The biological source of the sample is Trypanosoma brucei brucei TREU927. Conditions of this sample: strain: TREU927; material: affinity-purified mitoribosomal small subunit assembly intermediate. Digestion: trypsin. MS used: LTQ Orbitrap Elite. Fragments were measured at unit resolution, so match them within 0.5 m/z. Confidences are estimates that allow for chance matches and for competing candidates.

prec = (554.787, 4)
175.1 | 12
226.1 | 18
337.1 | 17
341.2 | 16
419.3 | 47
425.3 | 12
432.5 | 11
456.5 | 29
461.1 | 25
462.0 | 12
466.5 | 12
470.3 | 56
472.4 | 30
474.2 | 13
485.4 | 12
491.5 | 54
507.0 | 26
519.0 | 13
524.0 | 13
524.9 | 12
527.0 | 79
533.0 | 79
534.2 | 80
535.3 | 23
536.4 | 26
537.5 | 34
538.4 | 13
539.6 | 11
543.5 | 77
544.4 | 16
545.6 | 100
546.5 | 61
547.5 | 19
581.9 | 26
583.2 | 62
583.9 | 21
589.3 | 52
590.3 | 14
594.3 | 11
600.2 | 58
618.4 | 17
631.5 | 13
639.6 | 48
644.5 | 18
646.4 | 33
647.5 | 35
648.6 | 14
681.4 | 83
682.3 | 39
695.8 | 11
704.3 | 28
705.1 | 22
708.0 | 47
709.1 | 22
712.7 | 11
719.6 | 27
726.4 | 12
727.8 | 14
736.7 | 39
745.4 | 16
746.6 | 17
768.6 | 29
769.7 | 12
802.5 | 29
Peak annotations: y1 +R (175.1); y3 +IM (419.3); y4 +D (534.2); y5 +F (681.4); y5(2+) (341.2); y10(2+) (639.6); y11(2+) +H (708.0); y12(2+) +G (736.7); y12(3+) (491.5); y14(3+) +GV (543.5); b4 (474.2); b5 +N(+0.98) (589.3); b6 +G (646.4); b7 +V (745.4); b8 +G (802.5); b9(2+) +H (470.3); b10(2+) +L (527.0); b12(2+) +LQ (647.5); b13(2+) +N (704.3); b14(2+) +K (768.6); b16(3+) +FD (600.2); y9(2+) or b11(2+) (583.2); y4 13C (535.3); b5 13C (590.3); y5 13C (682.3)
Top hit: RSTEN(+0.98)GVGHLLQNKFDIMR
Estimated confidence: 98%
Chemical formula: C94H154N30O30S | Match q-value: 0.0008 | Protein: Uncharacterized protein (30M24.380, Q586P5) | Residues: 433-451 | Observed mass: 2215.119 Da | Order not shown by the fragments: R1-E4, L11-Q12, I17-M18